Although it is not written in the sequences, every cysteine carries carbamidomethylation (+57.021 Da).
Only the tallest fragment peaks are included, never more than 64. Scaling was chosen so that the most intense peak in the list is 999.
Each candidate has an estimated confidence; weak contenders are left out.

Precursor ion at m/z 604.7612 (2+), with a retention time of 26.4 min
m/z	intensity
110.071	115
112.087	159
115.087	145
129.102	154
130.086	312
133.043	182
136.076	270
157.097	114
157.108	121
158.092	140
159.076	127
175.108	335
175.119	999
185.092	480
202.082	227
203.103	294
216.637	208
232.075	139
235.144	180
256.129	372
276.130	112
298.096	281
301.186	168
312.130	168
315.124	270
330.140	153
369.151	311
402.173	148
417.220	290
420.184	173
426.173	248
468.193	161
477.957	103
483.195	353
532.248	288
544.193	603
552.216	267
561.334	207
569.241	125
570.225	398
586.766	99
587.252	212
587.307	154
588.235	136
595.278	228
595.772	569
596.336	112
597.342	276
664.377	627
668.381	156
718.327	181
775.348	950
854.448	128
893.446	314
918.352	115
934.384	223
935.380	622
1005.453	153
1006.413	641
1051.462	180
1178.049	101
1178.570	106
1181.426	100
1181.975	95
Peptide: TTACGWDQNR
Probability: 0.99
Close rivals: none
Modifications: only the fixed ones
Calculated monoisotopic mass: 1207.5040 Da
Error: +3.2 ppm
Matched intensity: 39%
Cleavages seen: 7 of 9
Protein: SUZ domain (A0A0F7SSH4)
Neutral mass: 1207.508 Da
Ion assignments: 175.119 (y1) | 417.220 (y3) | 532.248 (y4) | 718.327 (y5) | 775.348 (y6) | 935.380 (y7) | 468.193 (y7++) | 1006.413 (y8) | 203.103 (b2) | 157.108 (y1-H2O) | 158.092 (y1-NH3) | 918.352 (y7-NH3) | 185.092 (b2-H2O) | 256.129 (b3-H2O) | 175.108 (a2) | 112.087 (imm R-NH3) | 133.043 (imm C(cam))

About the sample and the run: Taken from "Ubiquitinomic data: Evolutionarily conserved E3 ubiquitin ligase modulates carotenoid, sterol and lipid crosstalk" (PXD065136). Source organism: Phaffia rhodozyma. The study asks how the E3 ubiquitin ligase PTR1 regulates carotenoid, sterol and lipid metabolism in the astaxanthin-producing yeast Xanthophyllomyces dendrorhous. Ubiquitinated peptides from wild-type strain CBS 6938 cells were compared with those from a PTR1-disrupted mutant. Sample conditions: strain: CBS 6938; genotype: wild type; material: cells; time: 12 h culture; extract: K-ε-GG ubiquitin remnant peptide enrichment. The peptides result from digestion with trypsin. Measured on Q Exactive HF-X (HCD).